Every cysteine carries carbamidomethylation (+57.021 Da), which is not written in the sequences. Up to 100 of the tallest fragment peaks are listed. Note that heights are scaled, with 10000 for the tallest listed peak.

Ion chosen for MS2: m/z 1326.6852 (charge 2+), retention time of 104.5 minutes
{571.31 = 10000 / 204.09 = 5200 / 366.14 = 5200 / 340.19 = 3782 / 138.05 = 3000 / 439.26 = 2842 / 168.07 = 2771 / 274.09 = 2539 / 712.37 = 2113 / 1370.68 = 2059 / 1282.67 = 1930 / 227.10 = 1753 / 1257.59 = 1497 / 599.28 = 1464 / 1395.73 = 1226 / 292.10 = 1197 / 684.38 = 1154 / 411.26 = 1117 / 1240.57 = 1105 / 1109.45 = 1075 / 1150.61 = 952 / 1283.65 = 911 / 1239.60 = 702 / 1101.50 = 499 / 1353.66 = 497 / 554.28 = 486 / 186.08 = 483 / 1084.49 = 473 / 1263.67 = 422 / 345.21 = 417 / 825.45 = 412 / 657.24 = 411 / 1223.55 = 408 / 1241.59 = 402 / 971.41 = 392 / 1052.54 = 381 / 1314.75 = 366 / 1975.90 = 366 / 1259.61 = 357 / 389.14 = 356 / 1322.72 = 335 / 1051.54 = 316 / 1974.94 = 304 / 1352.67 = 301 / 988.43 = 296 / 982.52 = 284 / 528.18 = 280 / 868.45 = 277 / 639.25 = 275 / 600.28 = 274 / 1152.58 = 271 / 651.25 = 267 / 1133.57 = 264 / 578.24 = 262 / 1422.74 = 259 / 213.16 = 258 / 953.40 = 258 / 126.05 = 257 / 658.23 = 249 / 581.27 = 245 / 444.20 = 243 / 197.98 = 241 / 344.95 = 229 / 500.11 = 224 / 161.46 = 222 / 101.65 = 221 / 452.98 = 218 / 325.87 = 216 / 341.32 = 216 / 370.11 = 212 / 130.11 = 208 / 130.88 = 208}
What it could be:
* QDSLSSQNQLGVLPLSWDIPELVN	90%
Calculated mass: 2651.3443 Da
Precursor mass error: +4.4 ppm
Bonds covered: 8 of 23
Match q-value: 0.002
Protein match: Complement C3 (C3, P01024)
Species: Homo sapiens
Observed mass: 2651.356 Da
Cleavage: one end was not made by the enzyme
Order taken from the database: Q1-L4, S5-Q9, G11-V12, P14-D18, P20-E21, L22-N24
Interpreted peaks: 571.31: y5, 340.19: internal IPE, 1370.68: b13, 1282.67: y11, 1257.59: b12, 1395.73: y12, 684.38: y6, 411.26: internal LPLS, 1240.57: b12-NH3, 1239.60: b12-H2O, 1101.50: b10, 1353.66: b13-NH3, 554.28: y5-NH3, 1084.49: b10-NH3, 345.21: y3, 971.41: b9-NH3, 389.14: internal SWD, 1352.67: b13-H2O, 988.43: b9, 444.20: b4

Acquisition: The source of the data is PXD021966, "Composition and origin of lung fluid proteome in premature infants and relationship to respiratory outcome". The sample material stems from Homo sapiens. Global proteomics of tracheal aspirate and plasma from intubated extremely premature infants with lung injury, to find the composition and origin of lung fluid proteins and candidate biomarkers of later respiratory outcome. This deposit contains tracheal aspirate and plasma runs from different infants. Sample conditions: material: tracheal aspirate; clinical group: intubated premature infant with lung injury. Peptides were produced with trypsin as the protease. For these measurements the instrument was Q Exactive and fragmentation was done by HCD.